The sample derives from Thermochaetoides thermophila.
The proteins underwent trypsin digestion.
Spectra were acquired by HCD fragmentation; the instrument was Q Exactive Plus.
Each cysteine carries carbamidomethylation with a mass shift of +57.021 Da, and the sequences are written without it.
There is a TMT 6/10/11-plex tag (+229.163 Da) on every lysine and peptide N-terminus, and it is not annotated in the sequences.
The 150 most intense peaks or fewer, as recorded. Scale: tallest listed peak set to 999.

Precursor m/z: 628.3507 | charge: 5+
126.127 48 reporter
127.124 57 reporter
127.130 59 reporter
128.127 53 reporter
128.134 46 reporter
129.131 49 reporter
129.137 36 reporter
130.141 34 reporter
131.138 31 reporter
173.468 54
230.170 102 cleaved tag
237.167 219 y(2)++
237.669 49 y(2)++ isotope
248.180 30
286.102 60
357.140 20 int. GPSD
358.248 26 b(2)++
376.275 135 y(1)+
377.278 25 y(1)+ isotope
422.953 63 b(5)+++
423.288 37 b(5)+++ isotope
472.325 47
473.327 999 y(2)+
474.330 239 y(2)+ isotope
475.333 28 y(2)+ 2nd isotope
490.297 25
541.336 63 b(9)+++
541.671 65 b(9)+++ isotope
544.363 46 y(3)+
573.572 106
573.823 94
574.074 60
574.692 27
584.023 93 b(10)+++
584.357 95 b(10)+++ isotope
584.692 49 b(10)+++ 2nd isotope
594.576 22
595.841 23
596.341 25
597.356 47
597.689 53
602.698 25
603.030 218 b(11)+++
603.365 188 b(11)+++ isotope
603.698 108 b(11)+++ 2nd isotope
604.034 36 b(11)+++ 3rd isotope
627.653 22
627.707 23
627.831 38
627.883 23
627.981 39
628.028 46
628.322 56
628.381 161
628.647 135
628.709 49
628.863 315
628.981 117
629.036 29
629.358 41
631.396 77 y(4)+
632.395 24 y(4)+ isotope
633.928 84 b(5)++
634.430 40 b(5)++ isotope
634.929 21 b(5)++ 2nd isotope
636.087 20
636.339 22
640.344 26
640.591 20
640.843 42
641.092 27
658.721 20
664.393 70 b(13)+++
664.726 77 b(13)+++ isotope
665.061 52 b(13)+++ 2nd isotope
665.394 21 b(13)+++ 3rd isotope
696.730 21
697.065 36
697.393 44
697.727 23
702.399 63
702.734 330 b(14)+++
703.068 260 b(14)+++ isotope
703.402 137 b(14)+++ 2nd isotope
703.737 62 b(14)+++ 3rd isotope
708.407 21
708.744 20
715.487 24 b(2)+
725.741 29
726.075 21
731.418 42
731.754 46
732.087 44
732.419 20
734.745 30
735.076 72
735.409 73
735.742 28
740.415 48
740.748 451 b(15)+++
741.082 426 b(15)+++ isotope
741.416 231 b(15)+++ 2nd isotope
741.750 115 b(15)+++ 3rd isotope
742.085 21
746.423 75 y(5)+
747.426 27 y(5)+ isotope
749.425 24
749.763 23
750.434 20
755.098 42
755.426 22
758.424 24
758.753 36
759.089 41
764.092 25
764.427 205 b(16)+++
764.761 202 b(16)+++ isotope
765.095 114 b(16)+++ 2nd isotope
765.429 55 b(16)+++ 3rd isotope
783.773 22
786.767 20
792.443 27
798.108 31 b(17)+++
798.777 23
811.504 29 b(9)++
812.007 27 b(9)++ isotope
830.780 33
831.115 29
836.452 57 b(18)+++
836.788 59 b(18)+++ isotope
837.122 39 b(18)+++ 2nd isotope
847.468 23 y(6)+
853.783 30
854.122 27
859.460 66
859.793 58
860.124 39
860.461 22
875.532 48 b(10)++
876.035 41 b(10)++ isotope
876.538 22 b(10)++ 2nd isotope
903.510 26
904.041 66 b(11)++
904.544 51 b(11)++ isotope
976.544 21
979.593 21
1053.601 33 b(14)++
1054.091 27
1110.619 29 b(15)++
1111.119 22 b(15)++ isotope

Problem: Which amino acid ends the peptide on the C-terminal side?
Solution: That is lysine (K).

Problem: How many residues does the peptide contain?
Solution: The peptide has 22 residues.

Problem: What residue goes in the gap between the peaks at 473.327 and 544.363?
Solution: They sit 71.036 apart, and that matches alanine (A) (residue mass 71.037).

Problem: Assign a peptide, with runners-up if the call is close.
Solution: QKPPKPSGNQGPSDNATDSAPK
Est. probability: 99%